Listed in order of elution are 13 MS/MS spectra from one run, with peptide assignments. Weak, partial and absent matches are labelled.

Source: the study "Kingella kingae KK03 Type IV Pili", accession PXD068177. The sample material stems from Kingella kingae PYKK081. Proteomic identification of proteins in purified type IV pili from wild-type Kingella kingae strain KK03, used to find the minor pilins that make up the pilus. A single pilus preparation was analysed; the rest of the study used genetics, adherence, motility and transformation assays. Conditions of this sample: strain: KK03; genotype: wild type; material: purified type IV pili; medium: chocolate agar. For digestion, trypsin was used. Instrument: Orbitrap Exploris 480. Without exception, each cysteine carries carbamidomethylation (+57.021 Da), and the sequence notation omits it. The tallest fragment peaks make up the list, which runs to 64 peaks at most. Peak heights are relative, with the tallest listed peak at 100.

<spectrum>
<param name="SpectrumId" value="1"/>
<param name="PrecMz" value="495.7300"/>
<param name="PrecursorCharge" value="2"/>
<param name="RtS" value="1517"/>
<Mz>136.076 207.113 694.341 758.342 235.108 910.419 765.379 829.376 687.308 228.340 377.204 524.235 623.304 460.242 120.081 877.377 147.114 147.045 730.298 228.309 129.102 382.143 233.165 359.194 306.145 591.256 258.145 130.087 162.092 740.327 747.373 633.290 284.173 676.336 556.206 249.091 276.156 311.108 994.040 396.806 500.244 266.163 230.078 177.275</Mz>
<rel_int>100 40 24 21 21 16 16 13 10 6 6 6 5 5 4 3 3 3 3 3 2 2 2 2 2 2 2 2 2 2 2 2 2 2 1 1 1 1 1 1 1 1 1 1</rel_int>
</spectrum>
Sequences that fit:
1. IFDDTDHK [0.90]
Intensity explained: 7%
Interpreted peaks: F immonium 120.08; y1-H2O+ 129.10; y1-NH3+ 130.09; y1+ 147.11; a2+ 233.17; y2-H2O+ 266.16; y2+ 284.17; y4+ 500.24; y6+ 730.30; y7+ 877.38
Likely interfering peptide: YAAYM(+15.99)TEK, 2+, precursor 496.72. Ions: b2+ 235.11; y2+ 276.16; b3+ 306.15; y3+ 377.20; y5+ 687.31; y6+ 758.34; y7+ 829.38

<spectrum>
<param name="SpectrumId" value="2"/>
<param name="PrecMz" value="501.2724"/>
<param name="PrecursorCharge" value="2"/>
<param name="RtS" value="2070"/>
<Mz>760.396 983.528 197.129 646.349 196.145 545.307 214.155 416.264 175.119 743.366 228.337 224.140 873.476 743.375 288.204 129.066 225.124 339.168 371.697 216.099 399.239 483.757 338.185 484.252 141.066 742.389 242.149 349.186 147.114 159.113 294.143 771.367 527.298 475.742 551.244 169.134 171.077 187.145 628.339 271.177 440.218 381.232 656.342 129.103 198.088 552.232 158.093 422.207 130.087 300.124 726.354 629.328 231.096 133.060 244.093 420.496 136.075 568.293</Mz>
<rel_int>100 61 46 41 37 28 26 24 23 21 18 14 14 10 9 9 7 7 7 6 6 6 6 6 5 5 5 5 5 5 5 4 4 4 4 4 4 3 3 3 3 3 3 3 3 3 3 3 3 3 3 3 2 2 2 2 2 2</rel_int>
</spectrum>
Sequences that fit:
1. QLNTEQLR [0.99]
Intensity explained: 58%
Interpreted peaks: y1-NH3+ 158.09; y1+ 175.12; internal NT-H2O 198.09; a2+ 214.16; internal NT 216.10; b2-H2O+ 224.14; b2-NH3+ 225.12; internal TE 231.10; b2+ 242.15; y2-NH3+ 271.18; y2+ 288.20; b3-H2O+ 338.19; b3-NH3+ 339.17; y6-H2O++ 371.70; y3-NH3+ 399.24; y3+ 416.26; b4-NH3+ 440.22; y4-H2O+ 527.30; y4+ 545.31; y5-H2O+ 628.34; y5-NH3+ 629.33; y5+ 646.35; y6-H2O+ 742.39; y6-NH3+ 743.37; y6+ 760.40; y7+ 873.48

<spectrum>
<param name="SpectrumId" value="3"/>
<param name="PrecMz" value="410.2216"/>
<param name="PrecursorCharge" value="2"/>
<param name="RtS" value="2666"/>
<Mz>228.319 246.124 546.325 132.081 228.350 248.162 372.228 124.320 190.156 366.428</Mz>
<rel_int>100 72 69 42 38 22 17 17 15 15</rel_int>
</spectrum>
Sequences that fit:
1. SWGLQTK [0.90]
Intensity explained: 40%
Interpreted peaks: a2+ 246.12; y2+ 248.16; y5+ 546.33

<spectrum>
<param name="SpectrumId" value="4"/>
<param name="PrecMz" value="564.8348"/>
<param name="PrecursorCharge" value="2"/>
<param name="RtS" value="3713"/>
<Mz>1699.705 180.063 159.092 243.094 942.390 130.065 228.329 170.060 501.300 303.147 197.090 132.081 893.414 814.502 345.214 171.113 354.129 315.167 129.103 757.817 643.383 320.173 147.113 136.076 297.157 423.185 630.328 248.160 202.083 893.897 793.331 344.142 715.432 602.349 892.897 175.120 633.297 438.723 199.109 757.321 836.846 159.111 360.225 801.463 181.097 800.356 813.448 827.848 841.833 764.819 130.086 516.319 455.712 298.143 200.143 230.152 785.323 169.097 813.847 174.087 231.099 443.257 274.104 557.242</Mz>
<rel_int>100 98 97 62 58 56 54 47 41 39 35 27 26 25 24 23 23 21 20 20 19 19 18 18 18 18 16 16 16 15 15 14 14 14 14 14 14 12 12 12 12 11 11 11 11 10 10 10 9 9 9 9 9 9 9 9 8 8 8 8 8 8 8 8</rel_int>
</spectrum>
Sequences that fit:
1. NSLVLTPSVAK [0.90]
Intensity explained: 15%
Interpreted peaks: y1-H2O+ 129.10; y1-NH3+ 130.09; y1+ 147.11; a2+ 174.09; b2+ 202.08; b3-H2O+ 297.16; b3-NH3+ 298.14; b3+ 315.17; y5+ 501.30; y6+ 602.35; y7+ 715.43; y8+ 814.50

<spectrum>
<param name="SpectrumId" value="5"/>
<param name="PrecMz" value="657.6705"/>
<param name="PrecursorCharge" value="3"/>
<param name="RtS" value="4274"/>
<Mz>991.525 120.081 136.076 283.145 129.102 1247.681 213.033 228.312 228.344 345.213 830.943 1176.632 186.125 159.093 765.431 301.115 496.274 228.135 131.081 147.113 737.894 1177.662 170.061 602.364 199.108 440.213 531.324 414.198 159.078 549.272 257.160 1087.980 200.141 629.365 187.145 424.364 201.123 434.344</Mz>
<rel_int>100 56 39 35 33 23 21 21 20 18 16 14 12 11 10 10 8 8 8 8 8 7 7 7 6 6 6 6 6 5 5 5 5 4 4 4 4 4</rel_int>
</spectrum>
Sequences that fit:
1. FYGENLAGKPEYASVIGR [0.90]
Intensity explained: 67%
Interpreted peaks: F immonium 120.08; internal AS-CO 131.08; Y immonium 136.08; internal AS 159.08; internal GK 186.13; internal NL-CO 200.14; internal NL 228.14; y5-H2O++ 257.16; a2+ 283.15; internal GEN 301.12; internal GENL 414.20; y9++ 496.27; y5+ 531.32; y6+ 602.36; y14++ 737.89; y7+ 765.43; y16++ 830.94; y9+ 991.53; y11+ 1176.63; y12+ 1247.68

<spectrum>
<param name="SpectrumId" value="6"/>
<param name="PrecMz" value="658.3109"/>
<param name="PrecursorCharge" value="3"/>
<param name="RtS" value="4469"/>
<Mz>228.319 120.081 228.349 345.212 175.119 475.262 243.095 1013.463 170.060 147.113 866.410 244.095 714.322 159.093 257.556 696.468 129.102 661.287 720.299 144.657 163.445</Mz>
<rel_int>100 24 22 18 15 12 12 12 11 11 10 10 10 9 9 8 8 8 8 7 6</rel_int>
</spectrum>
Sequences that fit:
1. QTTAMAGAVEFNNYVNSR [0.90]
Intensity explained: 28%
Interpreted peaks: F immonium 120.08; y1+ 175.12; y4+ 475.26; b7+ 661.29; b8-H2O+ 714.32; y7+ 866.41; y8+ 1013.46

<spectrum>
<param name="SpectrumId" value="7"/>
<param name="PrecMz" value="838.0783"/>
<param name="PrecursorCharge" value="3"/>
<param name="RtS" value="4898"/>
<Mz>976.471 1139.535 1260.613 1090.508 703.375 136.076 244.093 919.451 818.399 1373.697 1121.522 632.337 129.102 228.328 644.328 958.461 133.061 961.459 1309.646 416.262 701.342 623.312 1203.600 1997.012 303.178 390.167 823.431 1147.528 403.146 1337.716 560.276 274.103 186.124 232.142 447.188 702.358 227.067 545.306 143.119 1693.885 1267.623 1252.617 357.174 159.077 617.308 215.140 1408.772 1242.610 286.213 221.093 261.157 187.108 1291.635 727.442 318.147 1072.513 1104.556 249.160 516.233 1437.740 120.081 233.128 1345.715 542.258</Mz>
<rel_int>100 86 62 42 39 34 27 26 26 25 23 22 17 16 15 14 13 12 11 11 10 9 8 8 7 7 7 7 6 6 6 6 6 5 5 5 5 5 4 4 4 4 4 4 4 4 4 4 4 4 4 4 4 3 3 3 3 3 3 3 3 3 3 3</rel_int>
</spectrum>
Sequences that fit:
1. KTGDEIGPYELGIYGTDASEIAGR [0.99]
Intensity explained: 76%
Interpreted peaks: Y immonium 136.08; internal TG 159.08; internal YG 221.09; y2+ 232.14; internal TGD 274.10; y3+ 303.18; internal GPY 318.15; internal PYE 390.17; internal TGDE 403.15; y4+ 416.26; internal GPYE 447.19; y5+ 545.31; internal PYELG 560.28; y6+ 632.34; b6+ 644.33; b7+ 701.34; y7+ 703.38; y8+ 818.40; y9+ 919.45; y10-H2O+ 958.46; b9+ 961.46; y10+ 976.47; b10+ 1090.51; y11-H2O+ 1121.52; y11+ 1139.54; b11+ 1203.60; b12-H2O+ 1242.61; y12+ 1252.62; b12+ 1260.61; y13-H2O+ 1291.64; y13+ 1309.65; b13+ 1373.70

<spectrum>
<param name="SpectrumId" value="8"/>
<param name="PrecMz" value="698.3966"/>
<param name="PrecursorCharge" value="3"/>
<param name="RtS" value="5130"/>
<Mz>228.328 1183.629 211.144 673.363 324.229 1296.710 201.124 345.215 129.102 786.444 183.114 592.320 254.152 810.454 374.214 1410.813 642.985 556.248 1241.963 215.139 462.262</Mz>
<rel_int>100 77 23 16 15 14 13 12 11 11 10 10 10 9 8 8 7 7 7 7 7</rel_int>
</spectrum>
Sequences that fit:
1. ISATTPLILPYHIALDQAR [0.90]
Intensity explained: 58%
Interpreted peaks: b2-H2O+ 183.11; b2+ 201.12; internal PL 211.14; b3-H2O+ 254.15; internal PLI 324.23; y3+ 374.21; y8++ 462.26; y10++ 592.32; y6+ 673.36; y7+ 786.44; y14++ 810.45; y10+ 1183.63; y11+ 1296.71

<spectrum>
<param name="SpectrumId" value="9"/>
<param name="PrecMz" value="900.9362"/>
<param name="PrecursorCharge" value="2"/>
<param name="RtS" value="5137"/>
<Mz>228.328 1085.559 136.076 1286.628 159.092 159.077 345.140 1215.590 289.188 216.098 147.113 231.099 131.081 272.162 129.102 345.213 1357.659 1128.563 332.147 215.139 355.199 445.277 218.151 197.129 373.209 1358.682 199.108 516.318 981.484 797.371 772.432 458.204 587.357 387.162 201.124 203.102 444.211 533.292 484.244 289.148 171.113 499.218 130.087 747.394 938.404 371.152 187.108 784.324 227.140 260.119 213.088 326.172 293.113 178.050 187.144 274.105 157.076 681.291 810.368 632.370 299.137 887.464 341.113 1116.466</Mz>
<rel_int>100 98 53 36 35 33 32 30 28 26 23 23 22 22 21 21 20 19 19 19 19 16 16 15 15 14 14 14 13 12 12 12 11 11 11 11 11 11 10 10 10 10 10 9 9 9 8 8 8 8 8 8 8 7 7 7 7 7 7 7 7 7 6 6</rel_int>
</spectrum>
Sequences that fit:
1. SQEVAASFAYDVSDALK [0.98]
Intensity explained: 29%
Interpreted peaks: y1-H2O+ 129.10; y1-NH3+ 130.09; Y immonium 136.08; y1+ 147.11; b2+ 216.10; internal SDA 274.11; b3+ 345.14; b4+ 444.21; y5+ 533.29; y6+ 632.37; y7+ 747.39; y9+ 981.48; y10+ 1128.56; y11+ 1215.59; y12+ 1286.63; y13+ 1357.66

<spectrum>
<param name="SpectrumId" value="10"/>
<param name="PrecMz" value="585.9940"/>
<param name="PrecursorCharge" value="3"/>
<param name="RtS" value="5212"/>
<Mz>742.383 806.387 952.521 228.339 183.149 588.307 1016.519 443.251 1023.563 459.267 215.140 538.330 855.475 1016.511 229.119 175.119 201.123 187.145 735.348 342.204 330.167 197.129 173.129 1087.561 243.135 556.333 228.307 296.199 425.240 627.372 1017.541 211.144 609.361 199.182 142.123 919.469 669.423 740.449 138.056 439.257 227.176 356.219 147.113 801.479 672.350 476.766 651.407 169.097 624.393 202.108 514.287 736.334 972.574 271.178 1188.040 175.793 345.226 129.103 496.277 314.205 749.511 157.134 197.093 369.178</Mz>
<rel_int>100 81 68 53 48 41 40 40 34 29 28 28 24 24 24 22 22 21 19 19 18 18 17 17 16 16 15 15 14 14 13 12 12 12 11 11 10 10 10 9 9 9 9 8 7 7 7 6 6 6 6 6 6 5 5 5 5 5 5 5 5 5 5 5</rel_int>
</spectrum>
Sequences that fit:
1. ITVELIAPIAM(+15.99)ENGLR [0.99]
Intensity explained: 78%
Interpreted peaks: internal AP 169.10; internal TV-CO 173.13; y1+ 175.12; internal PI-CO 183.15; a2+ 187.15; b2-H2O+ 197.13; internal LI-CO 199.18; internal TV 201.12; internal PI 211.14; b2+ 215.14; internal LI 227.18; internal VE 229.12; internal EL 243.14; y2-NH3+ 271.18; b3-H2O+ 296.20; b3+ 314.21; internal TVE 330.17; internal VEL 342.20; y3+ 345.23; internal ELI 356.22; b4-H2O+ 425.24; b4+ 443.25; y4+ 459.27; b5-H2O+ 538.33; b5+ 556.33; y5+ 588.31; b6-H2O+ 651.41; b6+ 669.42; y6+ 735.35; b7+ 740.45; y7-CH4SO+ 742.38; y7+ 806.39; y8-CH4SO+ 855.48; y8+ 919.47; y9-CH4SO+ 952.52; y9+ 1016.52; y10-CH4SO+ 1023.56; y10+ 1087.56

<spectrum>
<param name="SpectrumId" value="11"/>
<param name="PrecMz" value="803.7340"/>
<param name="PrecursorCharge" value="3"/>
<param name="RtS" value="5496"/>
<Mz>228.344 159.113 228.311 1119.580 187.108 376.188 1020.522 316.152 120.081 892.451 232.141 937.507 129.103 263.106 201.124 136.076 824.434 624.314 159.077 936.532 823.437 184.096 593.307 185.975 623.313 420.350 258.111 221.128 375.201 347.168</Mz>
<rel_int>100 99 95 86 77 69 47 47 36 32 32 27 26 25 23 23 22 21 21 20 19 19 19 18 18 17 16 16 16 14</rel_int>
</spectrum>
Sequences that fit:
1. SVSALGSCGPRIAVSGFRAGSCGR [0.60]
Interpreted peaks: F immonium 120.08; a2+ 159.11; b2+ 187.11; y2+ 232.14; b12++ 593.31; y16++ 824.43

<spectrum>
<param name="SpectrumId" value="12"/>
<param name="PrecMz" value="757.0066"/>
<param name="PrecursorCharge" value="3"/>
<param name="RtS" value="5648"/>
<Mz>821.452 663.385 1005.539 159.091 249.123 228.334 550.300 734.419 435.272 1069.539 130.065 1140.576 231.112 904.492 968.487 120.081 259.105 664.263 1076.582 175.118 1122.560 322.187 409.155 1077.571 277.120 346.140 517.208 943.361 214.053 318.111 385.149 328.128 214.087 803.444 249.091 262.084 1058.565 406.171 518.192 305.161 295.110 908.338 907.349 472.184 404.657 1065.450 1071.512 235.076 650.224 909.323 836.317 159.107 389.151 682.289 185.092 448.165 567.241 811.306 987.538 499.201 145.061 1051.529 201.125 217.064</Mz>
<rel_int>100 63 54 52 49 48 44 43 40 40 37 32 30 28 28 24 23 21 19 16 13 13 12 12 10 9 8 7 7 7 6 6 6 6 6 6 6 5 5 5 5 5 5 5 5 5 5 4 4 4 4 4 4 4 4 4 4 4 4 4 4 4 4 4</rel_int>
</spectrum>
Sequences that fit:
1. EFSGNFM(+15.99)NWATM(+15.99)SAIDIFR [0.99]
Intensity explained: 78%
Interpreted peaks: F immonium 120.08; internal SG 145.06; W immonium 159.09; y1+ 175.12; internal M(+15.99)S-H2O 217.06; internal M(+15.99)S 235.08; internal TM(+15.99) 249.09; a2+ 249.12; b2-H2O+ 259.11; internal M(+15.99)N 262.08; b2+ 277.12; internal FM(+15.99) 295.11; y2-NH3+ 305.16; y2+ 322.19; b3-H2O+ 346.14; internal FSGN 406.17; internal NFM(+15.99) 409.16; y3+ 435.27; internal M(+15.99)NW 448.17; b5-H2O+ 517.21; b5-NH3+ 518.19; y4+ 550.30; y5+ 663.39; b6-H2O+ 664.26; b6+ 682.29; y6+ 734.42; y7-H2O+ 803.44; b7-H2O+ 811.31; y7+ 821.45; y8-CH4SO+ 904.49; b8+ 943.36; y8+ 968.49; y9-CH4SO+ 1005.54; y9-H2O+ 1051.53; b9-CH4SO+ 1065.45; y9+ 1069.54; y10-CH4SO+ 1076.58; y10-H2O+ 1122.56; y10+ 1140.58

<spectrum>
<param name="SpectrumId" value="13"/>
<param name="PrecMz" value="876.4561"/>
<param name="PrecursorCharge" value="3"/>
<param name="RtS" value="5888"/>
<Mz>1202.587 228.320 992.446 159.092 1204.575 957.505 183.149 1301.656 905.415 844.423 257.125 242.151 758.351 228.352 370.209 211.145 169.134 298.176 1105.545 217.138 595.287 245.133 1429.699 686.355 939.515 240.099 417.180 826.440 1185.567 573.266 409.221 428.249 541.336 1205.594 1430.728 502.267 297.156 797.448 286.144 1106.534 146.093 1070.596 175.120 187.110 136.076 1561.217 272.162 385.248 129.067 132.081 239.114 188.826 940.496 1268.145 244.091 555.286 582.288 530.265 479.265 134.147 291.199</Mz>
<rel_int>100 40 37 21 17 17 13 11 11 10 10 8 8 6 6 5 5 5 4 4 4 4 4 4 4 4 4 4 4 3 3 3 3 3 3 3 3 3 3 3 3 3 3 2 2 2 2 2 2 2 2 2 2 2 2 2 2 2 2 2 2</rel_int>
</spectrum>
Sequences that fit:
1. LMDGIGVSAIIQQVPISFYGEFSR [0.99]
Intensity explained: 65%
Interpreted peaks: Y immonium 136.08; y1+ 175.12; internal PI-CO 183.15; internal VS 187.11; internal PI 211.15; a2+ 217.14; internal IQ 242.15; b2+ 245.13; internal QQ 257.13; internal SAI 272.16; internal PIS 298.18; internal IQQ 370.21; internal SAII 385.25; y3+ 409.22; b4+ 417.18; a5+ 502.27; b5+ 530.27; y5+ 595.29; b7+ 686.36; y6+ 758.35; b9+ 844.42; y7+ 905.42; b10+ 957.51; y8+ 992.45; b11+ 1070.60; y9+ 1105.55; y10-NH3+ 1185.57; y10+ 1202.59; y11+ 1301.66; y12+ 1429.70